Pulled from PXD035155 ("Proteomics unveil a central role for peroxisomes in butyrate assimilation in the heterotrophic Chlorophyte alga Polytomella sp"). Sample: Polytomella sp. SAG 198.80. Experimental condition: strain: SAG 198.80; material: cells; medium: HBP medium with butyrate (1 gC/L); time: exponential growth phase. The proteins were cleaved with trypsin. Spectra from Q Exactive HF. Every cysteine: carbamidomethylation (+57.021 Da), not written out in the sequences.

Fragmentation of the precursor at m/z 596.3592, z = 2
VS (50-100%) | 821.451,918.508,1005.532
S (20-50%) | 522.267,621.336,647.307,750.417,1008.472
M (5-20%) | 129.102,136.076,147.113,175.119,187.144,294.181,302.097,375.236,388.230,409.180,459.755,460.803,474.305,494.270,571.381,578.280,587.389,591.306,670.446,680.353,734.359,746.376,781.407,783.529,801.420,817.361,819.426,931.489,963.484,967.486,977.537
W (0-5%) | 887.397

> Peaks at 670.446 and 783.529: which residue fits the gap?
That is a gap of 113.083, so it matches leucine or isoleucine (L/I) (residue mass 113.084).

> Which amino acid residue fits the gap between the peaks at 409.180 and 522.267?
Between the peaks lies a gap of 113.087, matching leucine or isoleucine (L/I), for which the residue mass is 113.084.

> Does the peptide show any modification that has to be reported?
No, none to report.

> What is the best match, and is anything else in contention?
AAEHLVPTLLK, probability 99%

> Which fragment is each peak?
621.336 (b6), 522.267 (b5), 571.381 (y5), 819.426 (b8), 494.270 (a5), 409.180 (b4), 670.446 (y6), 147.113 (y1), 129.102 (y1-H2O), 801.420 (b8-H2O), 783.529 (y7), 460.803 (y8++)